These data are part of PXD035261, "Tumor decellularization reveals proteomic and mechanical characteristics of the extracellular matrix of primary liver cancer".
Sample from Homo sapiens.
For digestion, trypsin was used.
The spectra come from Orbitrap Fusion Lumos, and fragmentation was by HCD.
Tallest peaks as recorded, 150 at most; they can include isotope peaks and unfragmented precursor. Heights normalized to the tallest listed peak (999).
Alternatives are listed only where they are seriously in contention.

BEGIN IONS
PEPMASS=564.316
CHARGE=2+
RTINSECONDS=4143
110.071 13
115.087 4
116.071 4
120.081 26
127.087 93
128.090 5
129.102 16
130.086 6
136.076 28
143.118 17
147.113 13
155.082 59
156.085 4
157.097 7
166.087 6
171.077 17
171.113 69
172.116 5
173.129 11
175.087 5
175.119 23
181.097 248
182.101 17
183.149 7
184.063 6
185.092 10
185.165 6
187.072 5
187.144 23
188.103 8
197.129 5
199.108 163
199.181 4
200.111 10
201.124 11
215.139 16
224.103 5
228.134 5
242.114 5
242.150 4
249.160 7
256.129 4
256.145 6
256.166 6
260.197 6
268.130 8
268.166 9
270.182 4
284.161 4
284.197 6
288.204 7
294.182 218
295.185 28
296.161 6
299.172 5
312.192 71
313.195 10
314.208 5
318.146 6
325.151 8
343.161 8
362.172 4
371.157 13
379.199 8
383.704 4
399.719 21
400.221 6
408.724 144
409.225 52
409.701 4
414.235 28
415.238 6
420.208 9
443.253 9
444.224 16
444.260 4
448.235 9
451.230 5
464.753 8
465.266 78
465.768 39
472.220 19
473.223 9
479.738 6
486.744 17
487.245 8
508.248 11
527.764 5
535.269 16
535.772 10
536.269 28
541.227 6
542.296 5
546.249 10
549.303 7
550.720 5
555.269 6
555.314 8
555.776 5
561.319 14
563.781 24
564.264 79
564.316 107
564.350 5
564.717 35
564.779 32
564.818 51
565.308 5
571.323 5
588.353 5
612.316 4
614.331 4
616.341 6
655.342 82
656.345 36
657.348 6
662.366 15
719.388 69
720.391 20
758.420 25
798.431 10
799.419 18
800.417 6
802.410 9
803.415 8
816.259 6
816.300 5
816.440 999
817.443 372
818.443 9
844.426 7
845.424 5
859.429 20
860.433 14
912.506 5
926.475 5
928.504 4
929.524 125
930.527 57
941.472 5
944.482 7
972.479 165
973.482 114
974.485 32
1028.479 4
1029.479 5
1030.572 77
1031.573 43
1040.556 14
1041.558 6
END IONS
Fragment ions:
- 175.12: y1 +R
- 288.20: y2 +L
- 448.24: y3 +C[Carbamidomethyl]
- 561.32: y4 +L
- 662.37: y5 +T
- 719.39: y6 +G
- 816.44: y7 +P
- 408.72: y7++
- 929.52: y8 +L
- 465.27: y8++
- 1030.57: y9 +T
- 199.11: b2 +PT
- 312.19: b3 +L
- 798.43: y7-H2O
- 799.42: y7-NH3
- 399.72: y7-H2O++
- 912.51: y8-NH3
- 181.10: b2-H2O
- 294.18: b3-H2O
- 549.30: b6-H2O
- 171.11: a2
- 284.20: a3
- 555.31: parent-H2O++
- 564.32: parent++
- 127.09: int(PG-CO)
- 155.08: int(PG)
- 187.14: int(TL-CO)
- 197.13: int(TL-H2O)
- 215.14: int(TL)
- 256.13: int(PGT)
- 268.17: int(LPG)
- 128.09: int(PG-CO) M+1
- 156.09: int(PG) M+1
- 172.12: a2 M+1
- 182.10: b2-H2O M+1
- 200.11: b2 M+1
- 295.19: b3-H2O M+1
- 313.20: b3 M+1
- 400.22: y7-H2O++ M+1
- 409.23: y7++ M+1
- 465.77: y8++ M+1
- 720.39: y6 M+1
- 800.42: y7-NH3 M+1
- 817.44: y7 M+1
- 818.44: y7 M+2
- 930.53: y8 M+1
- 1031.57: y9 M+1
Leading candidate: PTLPGTLC[Carbamidomethyl]LR
Confidence: confident, 99%
Share of listed intensity explained: 70%; Protein: Inhibin beta E chain (INHBE, P58166); Observed mass: 1126.617 Da; Specificity: one end was not made by the enzyme